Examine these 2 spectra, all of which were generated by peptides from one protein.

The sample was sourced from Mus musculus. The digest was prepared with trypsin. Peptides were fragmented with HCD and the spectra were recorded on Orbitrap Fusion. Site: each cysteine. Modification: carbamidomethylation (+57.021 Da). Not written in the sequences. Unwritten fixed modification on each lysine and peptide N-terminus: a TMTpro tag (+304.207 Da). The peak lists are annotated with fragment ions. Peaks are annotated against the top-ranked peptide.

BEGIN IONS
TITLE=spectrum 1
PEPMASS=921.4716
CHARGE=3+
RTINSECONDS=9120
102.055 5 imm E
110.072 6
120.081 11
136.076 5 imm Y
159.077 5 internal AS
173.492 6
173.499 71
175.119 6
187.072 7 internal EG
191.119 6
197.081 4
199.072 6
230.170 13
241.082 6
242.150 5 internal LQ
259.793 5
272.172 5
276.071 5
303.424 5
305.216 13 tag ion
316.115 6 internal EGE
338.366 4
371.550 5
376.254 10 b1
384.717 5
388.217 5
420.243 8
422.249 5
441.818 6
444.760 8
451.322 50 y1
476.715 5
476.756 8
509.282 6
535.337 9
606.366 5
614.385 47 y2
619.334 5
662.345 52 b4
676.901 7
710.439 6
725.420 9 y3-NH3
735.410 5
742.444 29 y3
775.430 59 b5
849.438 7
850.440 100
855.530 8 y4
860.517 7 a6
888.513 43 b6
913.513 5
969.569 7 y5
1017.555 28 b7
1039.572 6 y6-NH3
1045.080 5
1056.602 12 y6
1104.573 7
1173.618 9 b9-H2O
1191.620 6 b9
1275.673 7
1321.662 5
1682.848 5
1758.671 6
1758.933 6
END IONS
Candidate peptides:
1) AGNDLIESSEGEEASNLQYK [99%]

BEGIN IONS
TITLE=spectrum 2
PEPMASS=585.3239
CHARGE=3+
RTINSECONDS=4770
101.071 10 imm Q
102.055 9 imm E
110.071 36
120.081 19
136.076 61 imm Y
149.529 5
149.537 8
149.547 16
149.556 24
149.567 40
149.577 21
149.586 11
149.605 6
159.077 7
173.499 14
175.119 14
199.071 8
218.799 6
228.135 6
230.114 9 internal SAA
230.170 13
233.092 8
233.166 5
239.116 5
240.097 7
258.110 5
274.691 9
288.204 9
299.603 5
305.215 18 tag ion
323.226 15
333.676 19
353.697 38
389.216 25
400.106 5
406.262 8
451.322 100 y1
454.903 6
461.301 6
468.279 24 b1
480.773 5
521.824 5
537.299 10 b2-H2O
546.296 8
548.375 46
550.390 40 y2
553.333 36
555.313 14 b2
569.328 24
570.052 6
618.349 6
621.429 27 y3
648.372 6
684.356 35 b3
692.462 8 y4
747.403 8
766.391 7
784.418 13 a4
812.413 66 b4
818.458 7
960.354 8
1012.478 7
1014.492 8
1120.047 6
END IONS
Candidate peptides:
1) YSEQYSAAVK [99%]

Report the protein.
Dystonin (Dst, Q91ZU6).